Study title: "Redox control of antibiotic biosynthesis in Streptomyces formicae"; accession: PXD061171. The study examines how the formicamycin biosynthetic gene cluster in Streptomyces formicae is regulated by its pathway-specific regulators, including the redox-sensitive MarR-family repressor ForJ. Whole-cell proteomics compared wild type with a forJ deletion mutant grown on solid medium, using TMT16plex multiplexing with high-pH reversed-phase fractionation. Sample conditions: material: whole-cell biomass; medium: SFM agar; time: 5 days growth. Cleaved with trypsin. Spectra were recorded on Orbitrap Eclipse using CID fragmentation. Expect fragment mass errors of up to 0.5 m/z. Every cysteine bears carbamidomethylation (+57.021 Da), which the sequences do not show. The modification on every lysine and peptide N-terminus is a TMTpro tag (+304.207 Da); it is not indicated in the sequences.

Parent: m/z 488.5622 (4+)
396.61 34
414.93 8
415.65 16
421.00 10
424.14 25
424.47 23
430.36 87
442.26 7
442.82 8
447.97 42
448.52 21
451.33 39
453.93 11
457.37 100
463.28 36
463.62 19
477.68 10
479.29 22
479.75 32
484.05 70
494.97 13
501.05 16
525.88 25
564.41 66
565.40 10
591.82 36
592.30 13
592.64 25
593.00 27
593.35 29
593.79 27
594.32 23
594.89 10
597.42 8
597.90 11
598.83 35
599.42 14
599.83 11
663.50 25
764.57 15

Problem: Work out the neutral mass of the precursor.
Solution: Take the m/z, subtract 1.00728, multiply what remains by 4, and you get 1950.220 Da.

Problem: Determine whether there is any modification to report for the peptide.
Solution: Modifications to report: none.

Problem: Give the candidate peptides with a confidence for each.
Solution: KNQAHTVIK, near certain

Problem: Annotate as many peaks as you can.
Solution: 430.36 (b6(3+)), 442.26 (y5-H2O(2+)), 451.33 (y1), 484.05 (parent-H2O(4+)), 525.88 (b4(2+)), 564.41 (y2), 565.40 (y2 M+1), 663.50 (y3), 764.57 (y4)

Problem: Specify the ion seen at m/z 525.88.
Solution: m/z 525.88 is assigned as b4(2+), that is, the first 4 residues (KNQA), charge 2+.

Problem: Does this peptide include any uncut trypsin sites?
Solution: Yes, 1; the enzyme did not cut after K1.